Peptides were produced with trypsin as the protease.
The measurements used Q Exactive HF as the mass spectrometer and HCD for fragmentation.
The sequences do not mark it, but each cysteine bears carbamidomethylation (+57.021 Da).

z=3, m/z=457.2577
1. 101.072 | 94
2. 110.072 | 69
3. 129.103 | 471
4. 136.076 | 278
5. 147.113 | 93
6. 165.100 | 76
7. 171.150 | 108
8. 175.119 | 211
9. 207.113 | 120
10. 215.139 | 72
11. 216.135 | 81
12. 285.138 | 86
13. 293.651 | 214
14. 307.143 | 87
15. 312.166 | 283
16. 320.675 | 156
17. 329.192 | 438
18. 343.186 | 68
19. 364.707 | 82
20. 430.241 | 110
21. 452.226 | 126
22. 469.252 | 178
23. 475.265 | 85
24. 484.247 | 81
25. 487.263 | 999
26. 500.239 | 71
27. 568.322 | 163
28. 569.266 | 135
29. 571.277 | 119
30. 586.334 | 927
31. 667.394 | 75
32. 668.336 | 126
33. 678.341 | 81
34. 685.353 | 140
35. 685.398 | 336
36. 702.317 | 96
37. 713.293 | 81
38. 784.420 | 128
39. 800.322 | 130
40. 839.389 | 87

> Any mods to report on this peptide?
Modifications to report: none.

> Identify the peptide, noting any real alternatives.
- SKQNQVVVGTPGR - secure

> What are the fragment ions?
m/z 101.072: Q immonium
m/z 165.100: y3(2+)
m/z 175.119: y1
m/z 207.113: y4-NH3(2+)
m/z 216.135: b2
m/z 285.138: b5-NH3(2+)
m/z 293.651: b5(2+)
m/z 312.166: y3-NH3
m/z 329.192: y3
m/z 343.186: b6(2+)
m/z 430.241: y4
m/z 469.252: y5-H2O
m/z 487.263: y5
m/z 568.322: y6-H2O
m/z 569.266: b5-NH3
m/z 586.334: y6
m/z 667.394: y7-H2O
m/z 668.336: b6-NH3
m/z 685.398: y7

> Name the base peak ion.
The identity of the m/z 487.263 peak is y5: the last 5 residues (GTPGR), charge 1+.